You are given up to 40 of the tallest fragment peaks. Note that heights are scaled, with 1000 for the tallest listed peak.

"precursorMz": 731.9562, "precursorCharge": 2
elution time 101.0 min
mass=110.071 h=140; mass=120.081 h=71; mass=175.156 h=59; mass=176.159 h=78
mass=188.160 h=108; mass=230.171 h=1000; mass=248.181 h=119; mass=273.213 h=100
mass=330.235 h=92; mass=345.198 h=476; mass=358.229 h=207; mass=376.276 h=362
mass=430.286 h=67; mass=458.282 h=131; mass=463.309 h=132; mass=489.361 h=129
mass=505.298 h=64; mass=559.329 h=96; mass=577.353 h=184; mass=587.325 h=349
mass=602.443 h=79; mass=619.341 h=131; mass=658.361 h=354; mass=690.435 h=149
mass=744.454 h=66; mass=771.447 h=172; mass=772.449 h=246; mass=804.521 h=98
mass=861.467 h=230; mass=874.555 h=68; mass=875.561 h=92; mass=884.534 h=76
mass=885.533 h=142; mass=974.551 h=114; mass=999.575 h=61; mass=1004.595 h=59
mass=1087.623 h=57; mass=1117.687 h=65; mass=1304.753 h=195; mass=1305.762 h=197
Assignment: [TMT6plex]-QFNLEIIK[TMT6plex] (very strong)
PTMs: a TMT 6/10/11-plex tag on the N-terminus and a TMT 6/10/11-plex tag on K8 | Molecular formula: C63[13C]8H117N13[15N]2O17 | Calculated mass: 1461.8961 Da | Mass error: +1.2 ppm | Protein match: Protein furry homolog-like (FRYL, O94915) | Residues whose order the peaks leave open: L4-E5
Annotated peaks:
120.081 → F immonium
230.171 → whole tag
330.235 → a1
358.229 → b1
376.276 → y1
489.361 → y2
505.298 → b2
602.443 → y3
619.341 → b3
861.467 → b5
974.551 → b6

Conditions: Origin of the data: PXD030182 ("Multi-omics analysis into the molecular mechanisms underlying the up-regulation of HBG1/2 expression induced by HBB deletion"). Sample: Homo sapiens. Conditions of this sample: strain: HUDEP2; material: cells; mixed conditions: wild type and HBB knockout. Proteins were subjected to digestion with trypsin. For these measurements the instrument was LTQ Orbitrap and fragmentation was done by HCD.